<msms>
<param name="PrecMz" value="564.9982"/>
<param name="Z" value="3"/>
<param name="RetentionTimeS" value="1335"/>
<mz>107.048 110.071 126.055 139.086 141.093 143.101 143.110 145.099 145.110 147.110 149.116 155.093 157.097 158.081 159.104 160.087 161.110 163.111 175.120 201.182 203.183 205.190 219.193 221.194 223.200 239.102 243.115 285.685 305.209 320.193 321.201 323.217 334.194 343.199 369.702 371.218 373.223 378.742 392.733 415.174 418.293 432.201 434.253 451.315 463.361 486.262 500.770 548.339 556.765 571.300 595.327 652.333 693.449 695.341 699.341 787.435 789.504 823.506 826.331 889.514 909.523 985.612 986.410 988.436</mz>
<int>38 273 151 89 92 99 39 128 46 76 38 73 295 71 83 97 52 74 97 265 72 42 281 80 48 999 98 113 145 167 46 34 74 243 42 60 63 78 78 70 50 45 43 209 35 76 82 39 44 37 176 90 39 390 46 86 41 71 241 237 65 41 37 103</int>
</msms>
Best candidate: HK[iTRAQ8plex]DVTDELK[iTRAQ8plex], strong
Mods: an iTRAQ 8-plex tag on K2 and an iTRAQ 8-plex tag on K9
Molecular formula: C60[13C]14H125N19[15N]2O23
Calculated mass: 1691.9668 Da
Error: +3.5 ppm
Explained intensity: 19%
Bond coverage: 5 of 8
Protein: Spectrin beta chain (C7M84_024728, A0A423U089)
Taxon: Penaeus vannamei
Order taken from the database: H1-K2, T5-D6, E7-L8
Assignments: 451.315 (y1 +K[iTRAQ8plex]), 693.449 (y3 +EL), 909.523 (y5 +TD), 285.685 (b2^2 +HK[iTRAQ8plex]), 343.199 (b3^2 +D), 392.733 (b4^2 +V), 500.770 (b6^2 +TD), 334.194 (b3-H2O^2), 434.253 (b5-H2O^2), 110.071 (immonium H), 305.209 (intact tag)

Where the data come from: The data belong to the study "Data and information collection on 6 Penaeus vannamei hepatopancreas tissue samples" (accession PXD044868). The sample was obtained from Penaeus vannamei. The sample: material: hepatopancreas; treatment: white spot syndrome virus infection; time: 12 h post infection. Protease used: trypsin. Spectra were acquired on Q Exactive HF.